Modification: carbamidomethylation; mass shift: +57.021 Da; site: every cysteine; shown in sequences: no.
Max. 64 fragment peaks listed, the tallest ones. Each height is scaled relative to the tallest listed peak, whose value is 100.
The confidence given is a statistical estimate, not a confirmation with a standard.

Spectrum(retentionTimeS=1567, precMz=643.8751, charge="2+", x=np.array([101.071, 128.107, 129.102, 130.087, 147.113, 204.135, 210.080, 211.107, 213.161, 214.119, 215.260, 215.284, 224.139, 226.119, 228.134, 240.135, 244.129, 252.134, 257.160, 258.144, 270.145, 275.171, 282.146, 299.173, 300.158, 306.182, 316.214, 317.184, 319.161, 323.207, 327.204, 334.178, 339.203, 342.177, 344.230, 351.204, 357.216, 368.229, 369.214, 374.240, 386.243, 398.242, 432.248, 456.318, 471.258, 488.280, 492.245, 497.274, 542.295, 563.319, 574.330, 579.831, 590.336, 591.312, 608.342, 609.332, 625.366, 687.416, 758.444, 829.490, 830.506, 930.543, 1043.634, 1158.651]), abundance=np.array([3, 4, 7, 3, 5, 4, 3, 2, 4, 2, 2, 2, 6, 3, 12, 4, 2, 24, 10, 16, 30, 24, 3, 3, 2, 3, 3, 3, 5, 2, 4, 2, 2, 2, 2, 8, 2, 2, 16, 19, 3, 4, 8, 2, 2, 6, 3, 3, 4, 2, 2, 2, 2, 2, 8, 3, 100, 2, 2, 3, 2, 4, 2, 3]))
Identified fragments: 147.113 y1 +K, 432.248 y3 +ER, 574.330 y5 +AA, 687.416 y6 +L, 758.444 y7 +A, 829.490 y8 +A, 930.543 y9 +T, 1043.634 y10 +I, 1158.651 y11 +D, 579.831 y11 2+, 244.129 b2 +KD, 357.216 b3 +I, 129.102 y1-H2O, 130.087 y1-NH3, 226.119 b2-H2O, 339.203 b3-H2O
Hits:
1. KDITAALAAERK	90%
Theoretical neutral mass: 1285.7354 Da
Error: +0.2 ppm
Matched intensity: 12%
Bond coverage: 9 of 11
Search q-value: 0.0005
Observed mass: 1285.736 Da

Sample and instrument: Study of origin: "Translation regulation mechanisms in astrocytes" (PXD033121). This sample is of Mus musculus origin. The protease used was trypsin. Instrument: Q Exactive HF, HCD.